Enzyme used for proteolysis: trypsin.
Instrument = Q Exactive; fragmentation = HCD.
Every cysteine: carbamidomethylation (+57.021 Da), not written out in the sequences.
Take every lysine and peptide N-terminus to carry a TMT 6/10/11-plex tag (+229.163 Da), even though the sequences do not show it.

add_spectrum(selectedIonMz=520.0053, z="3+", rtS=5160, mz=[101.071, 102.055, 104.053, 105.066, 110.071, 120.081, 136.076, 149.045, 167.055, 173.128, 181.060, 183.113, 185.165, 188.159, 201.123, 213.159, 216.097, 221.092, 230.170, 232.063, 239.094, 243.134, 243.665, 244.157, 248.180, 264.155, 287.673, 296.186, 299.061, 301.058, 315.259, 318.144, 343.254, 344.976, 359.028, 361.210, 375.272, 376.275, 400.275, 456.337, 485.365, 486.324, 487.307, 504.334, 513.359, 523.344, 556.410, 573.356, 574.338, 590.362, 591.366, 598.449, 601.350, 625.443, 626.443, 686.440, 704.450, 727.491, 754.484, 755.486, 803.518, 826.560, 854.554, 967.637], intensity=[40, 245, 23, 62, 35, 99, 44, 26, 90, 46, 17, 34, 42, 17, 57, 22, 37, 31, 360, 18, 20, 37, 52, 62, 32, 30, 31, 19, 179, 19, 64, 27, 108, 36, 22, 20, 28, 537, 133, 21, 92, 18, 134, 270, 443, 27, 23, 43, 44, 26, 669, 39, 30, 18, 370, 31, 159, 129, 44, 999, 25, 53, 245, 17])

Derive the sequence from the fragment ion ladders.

The precursor ion at m/z 520.0053 carries charge 3+, so its neutral mass is 1556.994 Da.

Here is the y series, read from the C-terminus and starting from water plus a proton (19.018):
y1 376.275: +357.257 = K(+229.16)
y2 504.334: +128.059 = Q
y3 591.366: +87.032 = S
y4 704.450: +113.084 = L/I
y5 803.518: +99.068 = V
End of the y ladder to MH+: 754.48 = unidentified residues

We read the b series from the N-terminus, starting from a proton (1.007):
b1 343.254: +342.247 = L/I with the terminal +229.16
b2 400.275: +57.021 = G
b3 513.359: +113.084 = L/I
b4 626.443: +113.084 = L/I
b5 755.486: +129.043 = E
b6 854.554: +99.068 = V
b7 967.637: +113.083 = L/I
MH+ - H2O - last b ion: 572.35 = unidentified residues

With a calculated mass of 1556.991 Da, IGLLEVLSQK is the matched peptide. The steps do not tell L from I, so the letters chosen there are not shown by the ladders.

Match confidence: 0.99
Peak labels:
- 755.486: b5
- 591.366: y3
- 376.275: y1
- 513.359: b3
- 626.443: b4
- 230.170: whole tag
- 504.334: y2
- 854.554: b6
- 102.055: Imm-E
- 704.450: y4
- 487.307: y2-NH3
- 400.275: b2
- 727.491: a5
- 343.254: b1
- 485.365: a3
- 315.259: a1
- 244.157: y2-NH3++
- 201.123: int LS
- 826.560: a6
- 173.128: int LS-CO
- 574.338: y3-NH3
- 573.356: y3-H2O
- 185.165: int VL-CO
- 101.071: Imm-Q
- 598.449: a4
- 216.097: int SQ
- 243.134: int LE
- 183.113: int LS-H2O
- 287.673: y3-NH3++
- 686.440: y4-H2O
- 803.518: y5
- 213.159: int VL
- 296.186: y3++
- 486.324: y2-H2O
- 967.637: b7